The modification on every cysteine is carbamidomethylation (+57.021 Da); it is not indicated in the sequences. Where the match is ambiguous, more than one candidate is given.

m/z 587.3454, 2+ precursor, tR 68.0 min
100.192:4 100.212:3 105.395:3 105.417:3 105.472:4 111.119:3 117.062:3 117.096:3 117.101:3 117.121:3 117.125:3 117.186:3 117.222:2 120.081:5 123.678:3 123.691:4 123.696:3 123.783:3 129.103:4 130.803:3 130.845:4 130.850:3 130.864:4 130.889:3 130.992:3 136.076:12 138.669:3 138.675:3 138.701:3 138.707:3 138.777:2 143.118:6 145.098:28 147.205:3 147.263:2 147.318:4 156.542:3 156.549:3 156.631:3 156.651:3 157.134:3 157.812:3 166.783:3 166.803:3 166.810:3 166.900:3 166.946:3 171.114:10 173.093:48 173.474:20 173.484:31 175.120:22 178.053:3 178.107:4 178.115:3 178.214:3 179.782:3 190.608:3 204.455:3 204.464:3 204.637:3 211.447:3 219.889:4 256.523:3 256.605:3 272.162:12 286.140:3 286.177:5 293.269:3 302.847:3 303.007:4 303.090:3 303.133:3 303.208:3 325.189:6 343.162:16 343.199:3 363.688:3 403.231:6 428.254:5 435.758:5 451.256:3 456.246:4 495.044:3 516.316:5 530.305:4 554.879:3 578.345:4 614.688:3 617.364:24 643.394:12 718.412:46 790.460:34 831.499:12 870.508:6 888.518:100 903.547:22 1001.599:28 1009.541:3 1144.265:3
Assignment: TAIGLTTIIDR - secure
Modifications: none | Elemental formula: C51H92N14O17 | Bond coverage: 8 of 10 | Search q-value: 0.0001 | Protein's organism: Nitratidesulfovibrio vulgaris | Neutral mass: 1172.676 Da
Ion assignments: int. IG-CO (143.12); a2 (145.10); int. IG (171.11); b2 (173.09); y1 (175.12); b3 (286.18); b4-H2O (325.19); b4 (343.20); y3 (403.23); y8-H2O++ (435.76); y4 (516.32); parent-H2O++ (578.35); y5 (617.36); y6 (718.41); y7 (831.50); y8-H2O (870.51); y8 (888.52); y9 (1001.60)
Probably co-isolated: TAVIFINQIR, 2+, precursor 587.85. Ions: b3 (272.16); y4 (530.31); y5 (643.39); y6 (790.46); y7 (903.55)

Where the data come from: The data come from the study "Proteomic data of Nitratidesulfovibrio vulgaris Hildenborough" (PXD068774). Source species: Nitratidesulfovibrio vulgaris str. Hildenborough. The proteins were cleaved with trypsin. The fragmentation method was HCD, and the measurements were made on Orbitrap Fusion.